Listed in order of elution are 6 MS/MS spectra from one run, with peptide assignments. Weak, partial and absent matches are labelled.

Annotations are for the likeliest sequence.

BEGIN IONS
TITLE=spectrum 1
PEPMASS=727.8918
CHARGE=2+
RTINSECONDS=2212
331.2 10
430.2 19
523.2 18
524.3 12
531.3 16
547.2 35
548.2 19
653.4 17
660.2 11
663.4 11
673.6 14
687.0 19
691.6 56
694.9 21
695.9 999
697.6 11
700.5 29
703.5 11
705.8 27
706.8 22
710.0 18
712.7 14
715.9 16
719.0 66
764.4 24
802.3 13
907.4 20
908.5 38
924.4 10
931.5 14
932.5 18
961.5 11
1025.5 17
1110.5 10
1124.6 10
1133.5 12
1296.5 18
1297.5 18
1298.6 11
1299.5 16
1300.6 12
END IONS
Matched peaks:
y5 764.4
precursor-18(2+) 719.0
Shortlist:
1) [TMT6plex]-TVTC[Carbamidomethyl]PM[Oxidation]SGK[TMT6plex] (confidence 70%)
2) another sequence or form (confidence 30%)

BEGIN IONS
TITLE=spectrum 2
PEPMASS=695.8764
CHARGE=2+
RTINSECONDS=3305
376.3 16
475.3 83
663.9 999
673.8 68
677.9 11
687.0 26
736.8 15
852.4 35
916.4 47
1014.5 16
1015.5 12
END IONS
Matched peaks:
y1 376.3
y2 475.3
y6 1014.5
b5 916.4
b6 1015.5
precursor-18(2+) 687.0
Shortlist:
1) [TMT6plex]-M[Oxidation]FYNDVK[TMT6plex] (confidence 90%)
Error: +1.0 ppm; Protein's organism: Homo sapiens; Order not fixed by the main ion series: F2-D5

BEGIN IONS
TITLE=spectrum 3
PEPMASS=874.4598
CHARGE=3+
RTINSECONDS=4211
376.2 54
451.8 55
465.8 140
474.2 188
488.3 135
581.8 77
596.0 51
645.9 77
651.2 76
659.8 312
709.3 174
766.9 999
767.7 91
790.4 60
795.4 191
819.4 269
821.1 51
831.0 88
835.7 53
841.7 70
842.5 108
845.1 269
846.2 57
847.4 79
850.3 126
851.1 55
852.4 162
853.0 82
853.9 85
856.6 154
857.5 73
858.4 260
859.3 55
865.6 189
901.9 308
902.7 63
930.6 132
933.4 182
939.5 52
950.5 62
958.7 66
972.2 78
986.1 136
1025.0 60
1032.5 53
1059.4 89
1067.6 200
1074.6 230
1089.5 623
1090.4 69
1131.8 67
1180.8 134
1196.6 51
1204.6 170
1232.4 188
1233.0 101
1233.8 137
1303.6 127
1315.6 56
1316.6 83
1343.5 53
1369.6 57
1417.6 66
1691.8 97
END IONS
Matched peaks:
y4 488.3
y5 651.2
y7 819.4
y8 933.4
y9 1032.5
y10 1089.5
y11 1204.6
y12 1303.6
y15 1691.8
y16(2+) 1025.0
y17(2+) 1074.6
b2 474.2
b4 930.6
b4(2+) 465.8
b6(2+) 596.0
b7(2+) 659.8
b8(2+) 709.3
b9(2+) 766.9
b10(2+) 795.4
b11(2+) 845.1
b12(2+) 901.9
b13(2+) 950.5
b14(2+) 986.1
b15(2+) 1067.6
b17(2+) 1180.8
y10 M+1 1090.4
Shortlist:
1) [TMT6plex]-EDVK[TMT6plex]PYQVN[Deamidated]GVNPAYPESR (confidence 99%)
Error: +1.4 ppm; Protein's organism: Homo sapiens; Order not fixed by the main ion series: E1-D2, P5-Y6, P16-E17, S18-R19

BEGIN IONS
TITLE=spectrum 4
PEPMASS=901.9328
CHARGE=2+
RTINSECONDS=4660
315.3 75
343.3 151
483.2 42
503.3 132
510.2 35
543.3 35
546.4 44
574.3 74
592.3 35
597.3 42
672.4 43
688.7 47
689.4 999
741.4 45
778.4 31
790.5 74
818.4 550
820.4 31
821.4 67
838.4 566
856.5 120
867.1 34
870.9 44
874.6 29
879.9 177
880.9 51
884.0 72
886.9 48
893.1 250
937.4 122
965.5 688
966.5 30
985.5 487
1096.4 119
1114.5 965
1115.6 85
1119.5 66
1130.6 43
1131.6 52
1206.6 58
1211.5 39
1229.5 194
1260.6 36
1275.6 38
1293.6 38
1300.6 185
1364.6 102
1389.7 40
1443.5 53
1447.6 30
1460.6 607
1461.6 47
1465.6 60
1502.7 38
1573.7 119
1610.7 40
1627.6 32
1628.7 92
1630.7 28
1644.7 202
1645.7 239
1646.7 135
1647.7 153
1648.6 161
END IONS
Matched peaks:
y4 510.2
y5 597.3
y7 741.4
y8 838.4
y9 985.5
y10 1114.5
y11 1229.5
y12 1300.6
y13 1460.6
b1 343.3
b2 503.3
b3 574.3
b4 689.4
b5 818.4
b6 965.5
b8 1119.5
b9 1206.6
b10 1293.6
b11 1364.6
b12 1465.6
b13 1628.7
y8-18 820.4
y8-17 821.4
y10-18 1096.4
y11-18 1211.5
y13-17 1443.5
b10-18 1275.6
b12-18 1447.6
b13-18 1610.7
a1 315.3
a3 546.4
a5 790.5
a6 937.4
precursor-18(2+) 893.1
b6 M+1 966.5
y10 M+1 1115.6
y13 M+1 1461.6
Shortlist:
1) [TMT6plex]-IC[Carbamidomethyl]ADEFPGSSATYR (confidence 99%)
Error: +0.1 ppm; Order not fixed by the main ion series: none

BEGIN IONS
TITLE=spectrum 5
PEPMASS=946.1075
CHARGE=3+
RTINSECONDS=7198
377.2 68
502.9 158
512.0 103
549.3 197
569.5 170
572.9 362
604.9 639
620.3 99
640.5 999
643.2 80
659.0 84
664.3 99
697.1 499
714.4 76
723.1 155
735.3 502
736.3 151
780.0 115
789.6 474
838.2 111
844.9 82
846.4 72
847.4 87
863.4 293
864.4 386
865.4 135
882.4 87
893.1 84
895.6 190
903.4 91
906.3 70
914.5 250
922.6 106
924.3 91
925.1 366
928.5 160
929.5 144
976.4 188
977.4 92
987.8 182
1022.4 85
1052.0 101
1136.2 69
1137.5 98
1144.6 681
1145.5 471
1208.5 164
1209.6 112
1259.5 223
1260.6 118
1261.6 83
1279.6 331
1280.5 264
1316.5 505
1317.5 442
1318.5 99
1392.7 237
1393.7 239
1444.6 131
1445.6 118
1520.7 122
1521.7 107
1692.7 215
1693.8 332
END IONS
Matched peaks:
y3 377.2
y5 549.3
y6 620.3
y8 863.4
y9 976.4
y11(2+) 572.9
y12 1259.5
y13 1316.5
y13(2+) 659.0
y14 1444.6
y14(2+) 723.1
b4 664.3
b6 864.4
b8 1022.4
b8(2+) 512.0
b9 1137.5
b9(2+) 569.5
b10 1208.5
b10(2+) 604.9
b11 1279.6
b11(2+) 640.5
b12 1392.7
b13 1520.7
b14(2+) 789.6
b15 1692.7
b16(2+) 895.6
b18(2+) 987.8
y7 or b5 735.3
y11 or b21(2+) 1144.6
b6 M+1 865.4
y9 M+1 977.4
b10 M+1 1209.6
y12 M+1 1260.6
b11 M+1 1280.5
y13 M+1 1317.5
b12 M+1 1393.7
y14 M+1 1445.6
b13 M+1 1521.7
Shortlist:
1) [TMT6plex]-GTEFAESADAALQGDPALQDAGDS[Formyl]SR (confidence 45%)
2) [TMT6plex]-GTEFAESADAALQGDPALQDAGDSS[Formyl]R (confidence 45%)
3) another sequence or form (confidence 10%)
Too few site-determining ions to place the modification firmly.
Protein's organism: Homo sapiens

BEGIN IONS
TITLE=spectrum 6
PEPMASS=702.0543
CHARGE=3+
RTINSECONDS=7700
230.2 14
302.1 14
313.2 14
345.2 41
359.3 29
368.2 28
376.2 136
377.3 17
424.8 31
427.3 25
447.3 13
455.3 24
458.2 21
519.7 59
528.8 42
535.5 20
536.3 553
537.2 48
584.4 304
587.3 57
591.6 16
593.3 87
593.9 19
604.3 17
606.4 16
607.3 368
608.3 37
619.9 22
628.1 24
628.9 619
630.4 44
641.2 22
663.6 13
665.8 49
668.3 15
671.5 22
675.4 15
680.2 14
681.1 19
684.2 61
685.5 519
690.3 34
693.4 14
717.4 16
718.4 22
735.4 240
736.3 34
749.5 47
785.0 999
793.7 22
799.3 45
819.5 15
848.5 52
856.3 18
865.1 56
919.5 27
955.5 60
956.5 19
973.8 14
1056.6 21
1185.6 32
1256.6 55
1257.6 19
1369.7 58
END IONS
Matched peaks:
y1 376.2
y2 536.3
y3 607.3
y4 735.4
y4(2+) 368.2
y5 848.5
y5(2+) 424.8
y6 919.5
b7 955.5
b8 1056.6
b8(2+) 528.8
b9 1185.6
b9(2+) 593.3
b10 1256.6
b10(2+) 628.9
b11 1369.7
b11(2+) 685.5
b12(2+) 749.5
b13(2+) 785.0
b14(2+) 865.1
y4-17 718.4
b8-18(2+) 519.7
b9-18(2+) 584.4
b10-18(2+) 619.9
y1 M+1 377.3
y2 M+1 537.2
y3 M+1 608.3
y4 M+1 736.3
b7 M+1 956.5
b10 M+1 1257.6
Shortlist:
1) [TMT6plex]-VNQIGS[Formyl]VTEAIQAC[Carbamidomethyl]K[TMT6plex] (confidence 80%)
2) another sequence or form (confidence 20%)

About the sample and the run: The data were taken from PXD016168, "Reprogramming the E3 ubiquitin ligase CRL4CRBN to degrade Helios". The sample analysed here came from Homo sapiens. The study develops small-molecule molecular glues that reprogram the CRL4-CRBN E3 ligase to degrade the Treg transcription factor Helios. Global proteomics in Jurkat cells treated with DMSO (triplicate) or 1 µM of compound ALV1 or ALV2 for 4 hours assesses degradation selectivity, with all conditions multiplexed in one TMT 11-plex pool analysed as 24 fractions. Digestion of the proteins employed trypsin. Acquisition details: instrument Orbitrap Fusion Lumos, fragmentation CID. MS2 resolution: low (0.5 m/z tolerance).